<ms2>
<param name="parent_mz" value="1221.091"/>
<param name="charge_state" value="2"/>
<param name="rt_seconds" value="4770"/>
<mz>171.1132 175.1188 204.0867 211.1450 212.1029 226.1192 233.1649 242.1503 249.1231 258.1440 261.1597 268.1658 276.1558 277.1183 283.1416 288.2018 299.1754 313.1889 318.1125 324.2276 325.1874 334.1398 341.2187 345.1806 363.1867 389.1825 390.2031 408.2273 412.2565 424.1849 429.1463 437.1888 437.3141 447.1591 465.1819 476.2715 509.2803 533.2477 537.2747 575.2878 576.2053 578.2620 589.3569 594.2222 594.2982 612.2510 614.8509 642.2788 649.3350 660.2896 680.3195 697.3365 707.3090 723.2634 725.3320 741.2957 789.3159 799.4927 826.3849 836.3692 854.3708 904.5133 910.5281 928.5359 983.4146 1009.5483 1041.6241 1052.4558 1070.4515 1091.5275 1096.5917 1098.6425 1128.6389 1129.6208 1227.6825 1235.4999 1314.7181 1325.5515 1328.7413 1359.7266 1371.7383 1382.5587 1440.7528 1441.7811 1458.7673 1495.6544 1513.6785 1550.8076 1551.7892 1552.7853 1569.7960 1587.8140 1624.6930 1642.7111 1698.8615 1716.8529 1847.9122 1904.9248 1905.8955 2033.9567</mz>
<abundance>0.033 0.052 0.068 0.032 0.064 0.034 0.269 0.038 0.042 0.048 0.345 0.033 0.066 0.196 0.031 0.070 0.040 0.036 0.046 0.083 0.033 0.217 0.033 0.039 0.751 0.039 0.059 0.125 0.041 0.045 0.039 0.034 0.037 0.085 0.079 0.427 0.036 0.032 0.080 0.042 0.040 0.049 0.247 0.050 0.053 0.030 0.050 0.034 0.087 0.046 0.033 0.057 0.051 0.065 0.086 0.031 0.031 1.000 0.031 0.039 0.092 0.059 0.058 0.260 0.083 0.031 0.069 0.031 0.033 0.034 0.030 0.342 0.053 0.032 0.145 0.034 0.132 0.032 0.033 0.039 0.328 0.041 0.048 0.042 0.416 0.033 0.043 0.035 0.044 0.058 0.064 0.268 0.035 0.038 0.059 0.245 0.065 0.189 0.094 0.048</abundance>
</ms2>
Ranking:
1. FIFEGMEESGSEGLEPLLISEK (almost certain)
Modified residues: none | Monoisotopic mass: 2440.1720 Da | Intensity explained: 78% | Cleavages seen: 18 of 21 | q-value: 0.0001 | Taxon: Psylliodes chrysocephalus | Observed mass: 2440.167 Da
Interpreted peaks: internal GL = 171.1132, internal PL = 211.1450, a2 = 233.1649, internal FE-CO = 249.1231, y2-H2O = 258.1440, b2 = 261.1597, y2 = 276.1558, internal FE = 277.1183, internal EGM = 318.1125, internal PLL = 324.2276, internal FEG = 334.1398, y3-H2O = 345.1806, y3 = 363.1867, internal IFE = 390.2031, b3 = 408.2273, internal PLLI = 437.3141, internal FEGM = 465.1819, y4 = 476.2715, a4 = 509.2803, b4 = 537.2747, y5 = 589.3569, b5 = 594.2982, a6 = 697.3365, b6 = 725.3320, y7 = 799.4927, a7 = 826.3849, b7-H2O = 836.3692, b7 = 854.3708, y8-H2O = 910.5281, y8 = 928.5359, b8 = 983.4146, y9 = 1041.6241, b9 = 1070.4515, y10 = 1098.6425, y11 = 1227.6825, y12 = 1314.7181, b12-H2O = 1325.5515, y13 = 1371.7383, b13-H2O = 1382.5587, y14-H2O = 1440.7528, y14 = 1458.7673, b14-H2O = 1495.6544, y15-H2O = 1569.7960, y15 = 1587.8140, b15-H2O = 1624.6930, b15 = 1642.7111, y16-H2O = 1698.8615, y16 = 1716.8529, y17 = 1847.9122, y18 = 1904.9248, y19 = 2033.9567

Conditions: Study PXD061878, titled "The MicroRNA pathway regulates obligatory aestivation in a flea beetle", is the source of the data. Derived from Psylliodes chrysocephalus. The sample: material: whole body, adult females (pool of 4). enzyme=trypsin. Which instrument and fragmentation? Q Exactive and HCD.